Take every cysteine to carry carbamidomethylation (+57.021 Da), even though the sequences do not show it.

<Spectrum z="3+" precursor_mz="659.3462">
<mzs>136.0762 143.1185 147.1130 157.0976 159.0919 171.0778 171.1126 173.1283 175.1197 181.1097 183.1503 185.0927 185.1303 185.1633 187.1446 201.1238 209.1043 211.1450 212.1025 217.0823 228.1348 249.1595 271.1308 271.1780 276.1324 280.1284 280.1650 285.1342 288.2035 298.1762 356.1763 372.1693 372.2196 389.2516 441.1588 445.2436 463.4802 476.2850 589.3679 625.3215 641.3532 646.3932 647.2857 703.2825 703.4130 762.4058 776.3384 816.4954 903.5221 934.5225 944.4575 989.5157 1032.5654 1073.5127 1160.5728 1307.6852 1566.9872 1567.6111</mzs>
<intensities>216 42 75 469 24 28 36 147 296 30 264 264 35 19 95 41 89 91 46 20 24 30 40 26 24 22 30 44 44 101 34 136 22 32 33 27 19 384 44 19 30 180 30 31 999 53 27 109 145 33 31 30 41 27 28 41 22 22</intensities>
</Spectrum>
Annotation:
175.1197,y1 +R
288.2035,y2 +I
389.2516,y3 +T
476.2850,y4 +S
589.3679,y5 +I
646.3932,y6 +G
703.4130,y7 +G
816.4954,y8 +L
903.5221,y9 +S
1032.5654,y10 +E
1307.6852,y12 +FQ
185.0927,b2 +SP
298.1762,b3 +I
944.4575,b8
1073.5127,b9 +E
271.1780,y2-NH3
372.2196,y3-NH3
280.1650,b3-H2O
157.0976,a2
143.1185,LG-CO internal
171.1126,LG internal
173.1283,SL-CO internal
181.1097,AH-CO internal
183.1503,PI-CO internal
201.1238,SL internal
209.1043,AH internal
211.1450,PI internal
217.0823,ES internal
228.1348,LGG internal
276.1324,FQ internal
285.1342,HF internal
372.1693,YAH internal
445.2436,PIYA internal
136.0762,imm. Y
Candidate peptides:
  SPIYAHFQESLGGISTIR (high, 99%)
Formula: C89H138N24O27
Backbone bonds with an ion: 13 of 17
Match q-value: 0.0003
From protein: Metal resistance protein YCF1 (SMACR_01966, A0A8S8ZFP1)
Position in protein: 1168-1185
Observed mass: 1975.017 Da

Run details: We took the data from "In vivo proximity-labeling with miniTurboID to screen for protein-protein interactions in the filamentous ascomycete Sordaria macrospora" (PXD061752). Taxonomy: Sordaria macrospora. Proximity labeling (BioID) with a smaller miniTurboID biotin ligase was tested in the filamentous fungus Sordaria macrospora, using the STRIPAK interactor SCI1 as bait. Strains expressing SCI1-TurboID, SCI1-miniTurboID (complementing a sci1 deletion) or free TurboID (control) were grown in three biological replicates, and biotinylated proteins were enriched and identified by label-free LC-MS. Mycelium grown 3 days in BMM, biotin pulse; lysis, Strep-Tactin affinity capture of biotinylated proteins, SDS-PAGE, in-gel trypsin digestion, C18 StageTips; nanoLC C18 on Q Exactive HF, data-dependent top10 HCD; MaxQuant LFQ. Recorded for this sample: material: mycelium, biotin affinity-enriched proteins; medium: Biomalt maize medium. enzyme=trypsin. Note that the instrument was Q Exactive HF. Peaks come from MaxQuant's processed lists, in which most multiply charged fragments are given as 1+.